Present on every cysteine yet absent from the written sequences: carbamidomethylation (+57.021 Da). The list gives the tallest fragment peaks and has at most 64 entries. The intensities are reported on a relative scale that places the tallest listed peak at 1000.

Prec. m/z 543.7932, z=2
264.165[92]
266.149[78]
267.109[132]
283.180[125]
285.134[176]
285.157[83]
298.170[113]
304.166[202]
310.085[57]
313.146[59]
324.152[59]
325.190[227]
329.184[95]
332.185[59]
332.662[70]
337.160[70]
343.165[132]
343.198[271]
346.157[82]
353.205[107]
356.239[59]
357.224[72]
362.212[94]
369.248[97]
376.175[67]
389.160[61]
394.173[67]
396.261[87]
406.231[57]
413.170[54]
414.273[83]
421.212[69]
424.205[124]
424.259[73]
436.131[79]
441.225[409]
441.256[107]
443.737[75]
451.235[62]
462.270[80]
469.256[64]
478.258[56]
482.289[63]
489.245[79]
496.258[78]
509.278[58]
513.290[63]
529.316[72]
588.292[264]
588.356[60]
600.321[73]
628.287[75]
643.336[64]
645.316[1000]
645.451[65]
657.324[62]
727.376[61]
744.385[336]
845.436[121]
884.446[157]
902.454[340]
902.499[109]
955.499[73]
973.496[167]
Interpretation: LAGTVGFHER
Certainty: 0.99
Elemental formula: C48H75N15O14; Precursor mass error: +9.2 ppm; Matched intensity: 50%; Cleavages seen: 8 of 9; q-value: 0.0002
Assignments:
264.165[92] <?>
266.149[78] <?>
267.109[132] <int(HE)>
283.180[125] <?>
285.134[176] <?>
285.157[83] <?>
298.170[113] <?>
304.166[202] <y2>
310.085[57] <?>
313.146[59] <?>
324.152[59] <?>
325.190[227] <b4-H2O>
329.184[95] <int(AGTV)>
332.185[59] <?>
332.662[70] <?>
337.160[70] <?>
343.165[132] <?>
343.198[271] <b4>
346.157[82] <?>
353.205[107] <?>
356.239[59] <?>
357.224[72] <?>
362.212[94] <?>
369.248[97] <?>
376.175[67] <?>
389.160[61] <?>
394.173[67] <?>
396.261[87] <?>
406.231[57] <?>
413.170[54] <?>
414.273[83] <?>
421.212[69] <?>
424.205[124] <?>
424.259[73] <b5-H2O>
436.131[79] <?>
441.225[409] <y3>
441.256[107] <?>
443.737[75] <?>
451.235[62] <?>
462.270[80] <?>
469.256[64] <?>
478.258[56] <?>
482.289[63] <?>
489.245[79] <?>
496.258[78] <?>
509.278[58] <?>
513.290[63] <?>
529.316[72] <?>
588.292[264] <y4>
588.356[60] <?>
600.321[73] <?>
628.287[75] <y5-NH3>
643.336[64] <?>
645.316[1000] <y5>
645.451[65] <?>
657.324[62] <?>
727.376[61] <?>
744.385[336] <y6>
845.436[121] <y7>
884.446[157] <y8-H2O>
902.454[340] <y8>
902.499[109] <?>
955.499[73] <?>
973.496[167] <y9>

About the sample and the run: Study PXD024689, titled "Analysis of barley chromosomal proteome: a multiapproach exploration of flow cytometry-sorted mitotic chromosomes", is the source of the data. The specimen is from Hordeum vulgare. The digestion used trypsin. What were the spectra measured on? maXis.